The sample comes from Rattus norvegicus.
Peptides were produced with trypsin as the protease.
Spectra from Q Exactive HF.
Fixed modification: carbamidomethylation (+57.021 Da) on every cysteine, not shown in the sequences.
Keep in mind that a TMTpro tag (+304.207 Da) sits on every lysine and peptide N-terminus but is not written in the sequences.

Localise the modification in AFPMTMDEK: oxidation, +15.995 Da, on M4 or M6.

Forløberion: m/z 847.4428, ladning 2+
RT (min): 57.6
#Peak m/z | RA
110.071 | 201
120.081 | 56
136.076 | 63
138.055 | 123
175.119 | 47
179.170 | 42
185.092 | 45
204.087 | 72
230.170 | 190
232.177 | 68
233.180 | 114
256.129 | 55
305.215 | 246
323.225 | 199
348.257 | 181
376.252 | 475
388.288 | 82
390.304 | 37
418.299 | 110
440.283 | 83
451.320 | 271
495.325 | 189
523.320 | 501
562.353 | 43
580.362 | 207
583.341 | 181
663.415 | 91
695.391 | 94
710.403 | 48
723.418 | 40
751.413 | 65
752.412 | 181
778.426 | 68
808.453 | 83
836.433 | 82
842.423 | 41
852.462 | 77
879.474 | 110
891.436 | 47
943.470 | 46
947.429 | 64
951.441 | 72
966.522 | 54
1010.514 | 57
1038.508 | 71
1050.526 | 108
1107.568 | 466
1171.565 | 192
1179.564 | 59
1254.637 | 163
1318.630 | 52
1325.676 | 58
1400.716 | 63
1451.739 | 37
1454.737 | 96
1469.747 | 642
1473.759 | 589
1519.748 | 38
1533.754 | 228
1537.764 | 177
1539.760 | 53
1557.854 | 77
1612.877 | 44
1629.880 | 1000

Checked against b4 at 751.413, b5 at 852.462 and y5 at 943.470: M6 fits, no fit for M4. The site is M6, and the peptide is written AFPMTM(+15.99)DEK.

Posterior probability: 0.99
Ion assignments: 120.08 [immonium F], 305.22 [cleaved tag], 348.26 [a1], 376.25 [b1], 451.32 [y1], 495.33 [a2], 523.32 [b2], 562.35 [y2-H2O], 580.36 [y2], 695.39 [y3], 723.42 [a4], 751.41 [b4], 778.43 [y4-CH4SO], 842.42 [y4], 852.46 [b5], 879.47 [y5-CH4SO], 943.47 [y5], 1010.51 [y6-CH4SO], 1050.53 [b7-CH4SO], 1107.57 [y7-CH4SO], 1171.57 [y7], 1179.56 [b8-CH4SO], 1254.64 [y8-CH4SO], 1318.63 [y8]